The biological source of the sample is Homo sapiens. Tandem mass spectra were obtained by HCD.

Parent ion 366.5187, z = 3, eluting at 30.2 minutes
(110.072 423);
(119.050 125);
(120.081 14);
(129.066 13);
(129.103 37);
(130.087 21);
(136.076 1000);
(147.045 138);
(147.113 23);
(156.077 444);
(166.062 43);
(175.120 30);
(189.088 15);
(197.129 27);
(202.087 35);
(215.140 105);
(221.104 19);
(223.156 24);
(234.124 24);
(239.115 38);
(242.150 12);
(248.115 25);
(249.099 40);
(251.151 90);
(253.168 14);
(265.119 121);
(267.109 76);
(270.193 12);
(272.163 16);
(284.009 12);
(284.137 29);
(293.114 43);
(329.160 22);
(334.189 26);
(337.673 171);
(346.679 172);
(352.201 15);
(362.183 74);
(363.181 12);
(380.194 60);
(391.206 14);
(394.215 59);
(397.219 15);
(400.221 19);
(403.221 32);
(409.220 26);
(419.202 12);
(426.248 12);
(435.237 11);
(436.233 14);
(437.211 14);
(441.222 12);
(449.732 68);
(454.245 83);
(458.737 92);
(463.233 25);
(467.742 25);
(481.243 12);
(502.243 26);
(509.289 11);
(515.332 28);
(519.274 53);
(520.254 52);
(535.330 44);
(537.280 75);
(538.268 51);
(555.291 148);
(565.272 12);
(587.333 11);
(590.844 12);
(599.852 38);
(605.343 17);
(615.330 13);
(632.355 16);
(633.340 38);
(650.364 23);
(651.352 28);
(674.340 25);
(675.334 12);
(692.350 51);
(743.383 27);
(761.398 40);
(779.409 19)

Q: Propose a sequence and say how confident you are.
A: YQ(+0.98)IHTGLQH [0.99]

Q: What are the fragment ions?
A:
- H immonium, 110.072
- Y immonium, 136.076
- y1+, 156.077
- HT-H2O internal, 221.104
- IH-CO internal, 223.156
- HT internal, 239.115
- LQ internal, 242.150
- IH internal, 251.151
- a2+, 265.119
- y2-NH3+, 267.109
- TGL internal, 272.163
- y2+, 284.137
- b2+, 293.114
- IHT-H2O internal, 334.189
- y6-H2O++, 337.673
- y6++, 346.679
- IHT internal, 352.201
- y3-NH3+, 380.194
- y7-H2O++, 394.215
- y3+, 397.219
- TGLQ internal, 400.221
- y7++, 403.221
- IHTG internal, 409.220
- y4-H2O+, 436.233
- y4+, 454.245
- y8-H2O++, 458.737
- y8++, 467.742
- Q(+0.98)IHT internal, 481.243
- y5-H2O+, 537.280
- y5-NH3+, 538.268
- y5+, 555.291
- y6-H2O+, 674.340
- y6+, 692.350

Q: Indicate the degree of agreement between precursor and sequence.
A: Taking 366.5173 as the calculated m/z, the error equals +3.7 ppm.

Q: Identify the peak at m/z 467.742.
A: For m/z 467.742, the assignment is y8++: the last 8 residues (QIHTGLQH), charge 2+.